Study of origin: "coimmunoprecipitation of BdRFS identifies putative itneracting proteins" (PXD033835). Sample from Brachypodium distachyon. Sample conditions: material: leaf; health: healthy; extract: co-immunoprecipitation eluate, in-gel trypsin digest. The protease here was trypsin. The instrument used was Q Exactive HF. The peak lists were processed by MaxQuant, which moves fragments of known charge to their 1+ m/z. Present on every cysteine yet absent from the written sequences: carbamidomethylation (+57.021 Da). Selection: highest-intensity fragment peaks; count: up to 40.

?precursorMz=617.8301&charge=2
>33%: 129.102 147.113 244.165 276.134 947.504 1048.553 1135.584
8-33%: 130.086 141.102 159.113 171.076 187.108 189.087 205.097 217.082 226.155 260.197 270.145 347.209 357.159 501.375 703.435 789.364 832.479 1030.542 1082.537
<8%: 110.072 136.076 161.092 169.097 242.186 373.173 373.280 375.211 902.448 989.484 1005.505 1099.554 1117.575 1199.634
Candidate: VSTDESDKLLK
Confidence in the match: 99%
PTMs: none; Molecular formula: C52H91N13O21; Calculated mass: 1233.6452 Da; Explained intensity: 63%; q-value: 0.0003; Precursor neutral mass: 1233.646 Da; Order not shown by the fragments: S6-D7
Explained peaks: y1-H2O (129.102), y1-NH3 (130.086), y1 (147.113), a2 (159.113), ST-CO internal (161.092), b2-H2O (169.097), ST-H2O internal (171.076), b2 (187.108), ST internal (189.087), TD internal (217.082), y2-H2O (242.186), y2 (260.197), b3-H2O (270.145), y3 (373.280), y4 (501.375), y6 (703.435), y7 (832.479), y8 (947.504), y9-H2O (1030.542), y9 (1048.553), y10-H2O (1117.575), y10 (1135.584)